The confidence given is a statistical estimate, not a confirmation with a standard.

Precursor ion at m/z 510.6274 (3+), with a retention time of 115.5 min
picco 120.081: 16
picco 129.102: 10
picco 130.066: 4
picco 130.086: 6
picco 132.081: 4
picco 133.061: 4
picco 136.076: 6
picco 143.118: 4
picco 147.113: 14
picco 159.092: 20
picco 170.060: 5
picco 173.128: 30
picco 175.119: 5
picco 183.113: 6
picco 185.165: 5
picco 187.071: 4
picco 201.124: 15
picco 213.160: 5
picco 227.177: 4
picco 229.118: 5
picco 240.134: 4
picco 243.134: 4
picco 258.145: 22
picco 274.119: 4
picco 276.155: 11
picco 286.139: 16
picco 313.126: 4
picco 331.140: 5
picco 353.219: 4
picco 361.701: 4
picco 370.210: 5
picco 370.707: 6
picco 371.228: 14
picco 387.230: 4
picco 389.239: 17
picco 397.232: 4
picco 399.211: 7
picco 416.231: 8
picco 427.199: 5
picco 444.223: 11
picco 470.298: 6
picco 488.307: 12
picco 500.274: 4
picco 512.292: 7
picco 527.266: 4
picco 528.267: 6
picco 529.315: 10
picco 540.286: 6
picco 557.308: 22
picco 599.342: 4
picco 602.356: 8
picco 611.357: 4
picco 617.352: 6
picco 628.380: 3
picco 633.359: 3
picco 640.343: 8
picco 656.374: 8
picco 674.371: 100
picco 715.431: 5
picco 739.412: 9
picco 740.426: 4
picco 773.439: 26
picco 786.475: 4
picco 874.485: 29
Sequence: WSGLLVTVGEVLEK, almost certain
Modifications: none
Molecular formula: C71H116N16O21
Monoisotopic mass: 1528.8501 Da
Precursor error: +6.7 ppm
Explained intensity: 76%
Bond coverage: 12 of 13
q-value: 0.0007
Order taken from the database: W1-S2
Assigned peaks: 129.102 [y1-H2O], 130.066 [y2-NH3++], 130.086 [y1-NH3], 147.113 [y1], 159.092 [immonium W], 173.128 [int. VT-CO], 183.113 [int. VT-H2O], 185.165 [int. LV-CO], 187.071 [int. GE], 201.124 [int. VT], 213.160 [int. LV], 227.177 [int. LL], 229.118 [int. EV], 243.134 [int. LE], 258.145 [y2-H2O], 274.119 [b2], 276.155 [y2], 286.139 [int. VGE], 313.126 [b3-H2O], 331.140 [b3], 371.228 [y3-H2O], 389.239 [y3], 416.231 [a4], 444.223 [b4], 470.298 [y4-H2O], 488.307 [y4], 529.315 [a5], 557.308 [b5], 599.342 [y5-H2O], 617.352 [y5], 628.380 [a6], 656.374 [b6], 674.371 [y6], 739.412 [b7-H2O], 773.439 [y7], 874.485 [y8]

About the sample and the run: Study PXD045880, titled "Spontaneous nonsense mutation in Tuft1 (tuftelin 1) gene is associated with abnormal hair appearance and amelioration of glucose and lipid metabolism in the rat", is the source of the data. The sample material stems from Rattus norvegicus. The study asks how a spontaneous nonsense mutation in the Tuft1 gene, found in the BXH6 recombinant inbred rat strain, affects glucose and lipid metabolism. Liver proteomes of four wild-type and four Tuft1 mutant BXH6 rats were compared by label-free DDA proteomics. Sample details: strain: BXH6 recombinant inbred; material: liver; genotype: Tuft1 nonsense mutant. The protein sample was treated with trypsin for digestion. Instrument and fragmentation method: Orbitrap Exploris 480, HCD.